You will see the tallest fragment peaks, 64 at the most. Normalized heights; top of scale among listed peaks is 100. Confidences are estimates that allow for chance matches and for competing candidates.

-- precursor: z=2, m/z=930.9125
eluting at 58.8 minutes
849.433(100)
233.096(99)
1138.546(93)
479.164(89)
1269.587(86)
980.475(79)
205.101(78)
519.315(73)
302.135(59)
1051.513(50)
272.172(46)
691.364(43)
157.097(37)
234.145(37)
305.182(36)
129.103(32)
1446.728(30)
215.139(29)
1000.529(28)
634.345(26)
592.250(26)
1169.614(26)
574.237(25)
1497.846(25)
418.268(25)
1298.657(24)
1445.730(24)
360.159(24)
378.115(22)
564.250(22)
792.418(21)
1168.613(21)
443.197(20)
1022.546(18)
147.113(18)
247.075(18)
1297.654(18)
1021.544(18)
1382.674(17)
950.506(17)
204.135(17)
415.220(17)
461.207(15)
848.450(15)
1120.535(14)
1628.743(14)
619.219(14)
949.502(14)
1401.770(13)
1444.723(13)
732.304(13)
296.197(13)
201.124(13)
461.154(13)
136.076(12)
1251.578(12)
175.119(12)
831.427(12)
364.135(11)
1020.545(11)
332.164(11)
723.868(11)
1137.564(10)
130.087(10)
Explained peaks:
129.10  y1-H2O
130.09  y1-NH3
147.11  y1
205.10  a2
215.14  internal TL
233.10  b2
234.15  y2
247.08  internal MD
305.18  y3
332.16  internal IMS
360.16  internal MDI
364.14  b3
378.12  internal MMD
418.27  y4
461.15  b4-H2O
479.16  b4
519.32  y5
564.25  a5
574.24  b5-H2O
592.25  b5
634.35  y6
691.36  y7
792.42  y8
831.43  y9-H2O
849.43  y9
980.48  y10
1051.51  y11
1120.54  y12-H2O
1138.55  y12
1251.58  y13-H2O
1269.59  y13
1382.67  y14
1628.74  y16
Best match: TMMDIMSAMGTGN[Deamidated]TLASK
Reliability: secure, 99%
Could also be: none
Theoretical neutral mass: 1859.8137 Da; Share of listed intensity explained: 67%; Cleavages seen: 16 of 17; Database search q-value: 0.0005; Source protein: Tetratricopeptide repeat protein (GPY51_11315, A0A6L9JMS0); Position in protein: 258-275; Observed mass: 1859.810 Da

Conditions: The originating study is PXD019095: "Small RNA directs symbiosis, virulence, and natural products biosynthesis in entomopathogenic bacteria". The sample was taken from Photorhabdus laumondii. Cell pellets lysed in deoxycholate buffer, reduced with TCEP, alkylated with chloroacetamide, trypsin digested, desalted on C18 spin columns; nanoLC C18 30 min gradient on Q Exactive Plus, label-free quantification. Digested with trypsin.